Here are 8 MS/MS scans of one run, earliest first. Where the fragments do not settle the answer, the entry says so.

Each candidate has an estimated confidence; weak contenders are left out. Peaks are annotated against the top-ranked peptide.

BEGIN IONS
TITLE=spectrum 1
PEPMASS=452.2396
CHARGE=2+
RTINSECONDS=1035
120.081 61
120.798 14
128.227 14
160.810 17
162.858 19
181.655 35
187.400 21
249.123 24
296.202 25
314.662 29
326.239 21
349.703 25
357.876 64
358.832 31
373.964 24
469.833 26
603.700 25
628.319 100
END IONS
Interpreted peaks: nothing assigned
Top candidate: not identified

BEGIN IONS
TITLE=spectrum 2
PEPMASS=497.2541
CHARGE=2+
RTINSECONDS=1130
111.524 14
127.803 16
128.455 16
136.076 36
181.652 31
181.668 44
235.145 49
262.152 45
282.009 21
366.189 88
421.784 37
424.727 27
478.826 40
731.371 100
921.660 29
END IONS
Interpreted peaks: 262.152 is y2; 731.371 is y6; 366.189 is y6^2; 235.145 is a2; 136.076 is imm. Y
Top candidate: YVPEKDSR (0.50)

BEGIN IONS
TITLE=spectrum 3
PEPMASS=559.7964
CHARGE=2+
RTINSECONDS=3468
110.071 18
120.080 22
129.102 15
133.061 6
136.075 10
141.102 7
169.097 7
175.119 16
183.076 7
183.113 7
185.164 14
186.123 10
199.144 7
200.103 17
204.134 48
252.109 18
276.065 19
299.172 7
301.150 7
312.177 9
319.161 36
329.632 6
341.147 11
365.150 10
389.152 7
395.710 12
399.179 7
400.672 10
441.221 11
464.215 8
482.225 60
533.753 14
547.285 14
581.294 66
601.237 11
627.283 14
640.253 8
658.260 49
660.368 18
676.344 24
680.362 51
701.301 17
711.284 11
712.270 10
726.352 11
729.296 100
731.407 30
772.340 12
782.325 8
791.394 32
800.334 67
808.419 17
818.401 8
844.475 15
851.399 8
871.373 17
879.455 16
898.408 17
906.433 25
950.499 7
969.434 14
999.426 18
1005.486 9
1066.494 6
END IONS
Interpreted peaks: 175.119 is y1; 676.344 is y5; 906.433 is y7; 1005.486 is y8; 185.164 is a2; 120.080 is imm. F
Top candidate: LVTEPQFER (0.60)
Probably co-isolated: DC[+57.0215]LALAAETR/2 at m/z 560.28, with 276.065 is b2; 389.152 is b3; 547.285 is y5; 660.368 is y6; 731.407 is y7

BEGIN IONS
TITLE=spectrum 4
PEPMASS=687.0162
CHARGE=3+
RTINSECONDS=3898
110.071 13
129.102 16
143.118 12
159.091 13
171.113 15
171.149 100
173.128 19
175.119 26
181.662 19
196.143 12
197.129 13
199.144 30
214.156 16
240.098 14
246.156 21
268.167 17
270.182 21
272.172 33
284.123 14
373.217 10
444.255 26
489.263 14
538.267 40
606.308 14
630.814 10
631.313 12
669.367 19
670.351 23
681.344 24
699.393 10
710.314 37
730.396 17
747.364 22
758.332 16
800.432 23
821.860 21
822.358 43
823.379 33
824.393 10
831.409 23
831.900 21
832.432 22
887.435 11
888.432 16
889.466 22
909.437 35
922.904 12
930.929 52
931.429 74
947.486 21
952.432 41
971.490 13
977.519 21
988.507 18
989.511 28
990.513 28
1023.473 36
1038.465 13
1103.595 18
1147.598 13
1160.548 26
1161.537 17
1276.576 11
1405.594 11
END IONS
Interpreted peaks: nothing assigned
Top candidate: no confident match

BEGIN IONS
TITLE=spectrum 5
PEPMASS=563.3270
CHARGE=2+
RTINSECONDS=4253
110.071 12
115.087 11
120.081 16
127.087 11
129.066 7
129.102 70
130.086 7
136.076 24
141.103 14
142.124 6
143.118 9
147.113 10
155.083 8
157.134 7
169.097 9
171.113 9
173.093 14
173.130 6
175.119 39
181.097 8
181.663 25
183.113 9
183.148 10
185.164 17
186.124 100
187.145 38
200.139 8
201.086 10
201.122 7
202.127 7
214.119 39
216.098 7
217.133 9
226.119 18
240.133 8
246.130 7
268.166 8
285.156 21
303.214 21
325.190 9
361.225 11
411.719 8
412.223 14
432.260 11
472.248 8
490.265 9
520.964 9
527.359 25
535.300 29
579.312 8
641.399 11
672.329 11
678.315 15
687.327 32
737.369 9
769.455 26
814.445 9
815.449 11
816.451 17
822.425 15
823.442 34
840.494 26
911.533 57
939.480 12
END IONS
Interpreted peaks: nothing assigned
Top candidate: no confident match

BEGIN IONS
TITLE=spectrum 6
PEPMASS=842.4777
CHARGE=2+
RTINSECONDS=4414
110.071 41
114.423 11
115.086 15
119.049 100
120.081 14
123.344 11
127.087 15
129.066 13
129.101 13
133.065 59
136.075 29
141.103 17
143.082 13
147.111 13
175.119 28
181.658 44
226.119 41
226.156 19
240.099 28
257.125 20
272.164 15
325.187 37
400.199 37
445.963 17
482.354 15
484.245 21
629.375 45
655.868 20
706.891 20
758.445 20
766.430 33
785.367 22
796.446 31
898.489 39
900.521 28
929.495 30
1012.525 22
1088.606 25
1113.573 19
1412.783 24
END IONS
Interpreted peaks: nothing assigned
Top candidate: unassigned

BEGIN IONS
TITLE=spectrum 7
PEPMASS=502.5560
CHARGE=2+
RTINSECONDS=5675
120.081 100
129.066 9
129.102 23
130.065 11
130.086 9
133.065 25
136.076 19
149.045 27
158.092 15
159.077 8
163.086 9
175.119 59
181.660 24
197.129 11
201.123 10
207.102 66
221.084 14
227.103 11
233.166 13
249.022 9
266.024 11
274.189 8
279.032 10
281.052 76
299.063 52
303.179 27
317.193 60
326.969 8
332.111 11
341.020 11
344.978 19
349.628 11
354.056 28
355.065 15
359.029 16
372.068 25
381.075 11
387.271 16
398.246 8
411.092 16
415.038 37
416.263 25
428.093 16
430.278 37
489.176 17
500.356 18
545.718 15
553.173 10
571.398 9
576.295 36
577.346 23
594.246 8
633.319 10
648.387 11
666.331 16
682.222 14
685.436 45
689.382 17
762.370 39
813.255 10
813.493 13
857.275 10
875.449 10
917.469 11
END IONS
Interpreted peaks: nothing assigned
Top candidate: not identified

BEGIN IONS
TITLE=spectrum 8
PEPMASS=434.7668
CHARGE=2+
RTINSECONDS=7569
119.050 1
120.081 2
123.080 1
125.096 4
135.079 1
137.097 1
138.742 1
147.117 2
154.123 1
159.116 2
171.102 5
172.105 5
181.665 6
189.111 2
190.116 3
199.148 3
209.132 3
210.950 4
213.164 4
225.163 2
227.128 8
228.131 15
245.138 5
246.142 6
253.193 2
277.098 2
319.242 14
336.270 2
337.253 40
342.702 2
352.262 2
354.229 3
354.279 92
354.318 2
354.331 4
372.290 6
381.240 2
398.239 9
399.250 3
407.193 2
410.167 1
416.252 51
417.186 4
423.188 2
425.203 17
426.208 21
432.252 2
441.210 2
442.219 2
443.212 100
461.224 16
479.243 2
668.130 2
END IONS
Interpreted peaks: nothing assigned
Top candidate: unidentified

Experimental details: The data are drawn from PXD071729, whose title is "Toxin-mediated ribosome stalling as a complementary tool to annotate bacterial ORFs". Sample from Mycobacterium tuberculosis H37Rv. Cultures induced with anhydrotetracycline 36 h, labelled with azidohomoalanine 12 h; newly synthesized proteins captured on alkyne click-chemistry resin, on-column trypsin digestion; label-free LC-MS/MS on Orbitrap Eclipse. The protease used was trypsin. Measurements were performed with Orbitrap Eclipse as the instrument.